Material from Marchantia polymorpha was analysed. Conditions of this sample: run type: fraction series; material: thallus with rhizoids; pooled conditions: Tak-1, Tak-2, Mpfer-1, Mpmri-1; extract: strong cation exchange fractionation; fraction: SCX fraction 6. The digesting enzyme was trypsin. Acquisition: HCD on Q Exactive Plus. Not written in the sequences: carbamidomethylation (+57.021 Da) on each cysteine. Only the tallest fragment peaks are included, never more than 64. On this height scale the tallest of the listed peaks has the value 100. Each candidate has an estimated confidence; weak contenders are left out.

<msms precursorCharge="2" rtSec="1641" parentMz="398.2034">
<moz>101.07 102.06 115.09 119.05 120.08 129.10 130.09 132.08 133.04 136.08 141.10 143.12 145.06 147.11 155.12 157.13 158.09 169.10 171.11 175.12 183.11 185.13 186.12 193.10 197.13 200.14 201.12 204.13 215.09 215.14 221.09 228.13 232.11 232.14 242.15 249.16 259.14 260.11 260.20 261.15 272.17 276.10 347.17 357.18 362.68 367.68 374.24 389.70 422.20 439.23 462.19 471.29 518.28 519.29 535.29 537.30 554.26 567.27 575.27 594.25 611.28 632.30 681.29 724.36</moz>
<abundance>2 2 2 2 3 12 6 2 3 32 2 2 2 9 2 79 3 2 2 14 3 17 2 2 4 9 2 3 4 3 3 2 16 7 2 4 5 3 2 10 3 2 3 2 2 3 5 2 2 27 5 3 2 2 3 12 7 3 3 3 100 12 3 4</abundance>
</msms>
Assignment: ALGDYTR (prob. 0.99)
PTMs: none | Formula: C34H54N10O12 | Precursor mass error: -0.0 ppm | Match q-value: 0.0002 | Measured neutral mass: 794.392 Da | Stretches of unproven order: Y5-T6
Peak annotations: {"175.12": "y_1", "439.23": "y_3", "554.26": "y_4", "611.28": "y_5", "724.36": "y_6", "362.68": "y_6(2+)", "185.13": "b_2", "242.15": "b_3", "158.09": "y_1-17", "259.14": "y_2-17", "422.20": "y_3-17", "594.25": "y_5-17", "157.13": "a_2", "143.12": "int. LG-28", "171.11": "int. LG", "136.08": "immonium Y"}